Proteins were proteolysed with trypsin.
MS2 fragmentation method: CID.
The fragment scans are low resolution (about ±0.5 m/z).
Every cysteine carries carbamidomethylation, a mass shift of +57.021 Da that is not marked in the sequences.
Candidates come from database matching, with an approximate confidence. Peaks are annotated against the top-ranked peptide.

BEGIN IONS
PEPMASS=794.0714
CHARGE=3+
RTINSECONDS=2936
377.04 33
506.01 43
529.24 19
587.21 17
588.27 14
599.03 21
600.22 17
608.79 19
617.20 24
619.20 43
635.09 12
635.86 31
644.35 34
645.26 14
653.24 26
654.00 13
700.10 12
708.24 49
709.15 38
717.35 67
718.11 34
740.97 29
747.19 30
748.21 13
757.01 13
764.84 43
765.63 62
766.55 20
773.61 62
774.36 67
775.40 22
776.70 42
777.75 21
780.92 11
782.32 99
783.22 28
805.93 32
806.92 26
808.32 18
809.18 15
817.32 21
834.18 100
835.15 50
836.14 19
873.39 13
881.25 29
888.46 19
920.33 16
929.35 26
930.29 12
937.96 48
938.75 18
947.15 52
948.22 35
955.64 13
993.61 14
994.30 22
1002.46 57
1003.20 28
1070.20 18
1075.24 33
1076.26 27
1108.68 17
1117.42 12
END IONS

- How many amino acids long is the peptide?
  21 amino acid residues.

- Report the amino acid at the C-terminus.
  K, lysine.

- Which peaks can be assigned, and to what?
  [(377.04, "y3"), (506.01, "y4"), (587.21, "b5-H2O"), (617.20, "y11 2+"), (619.20, "y5"), (653.24, "b12 2+"), (717.35, "b13 2+"), (747.19, "y6"), (748.21, "y6 isotope"), (773.61, "b14 2+"), (808.32, "b15-H2O 2+"), (817.32, "b15 2+"), (834.18, "y7"), (835.15, "y7 isotope"), (881.25, "b16 2+"), (888.46, "y16 2+"), (937.96, "b17 2+"), (947.15, "y8"), (948.22, "y8 isotope"), (1002.46, "b18 2+"), (1075.24, "y9"), (1076.26, "y9 isotope"), (1117.42, "b20 2+ or y20-H2O 2+")]

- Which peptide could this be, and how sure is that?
  QLLLHPESDNSAQLSQIETEK (99%)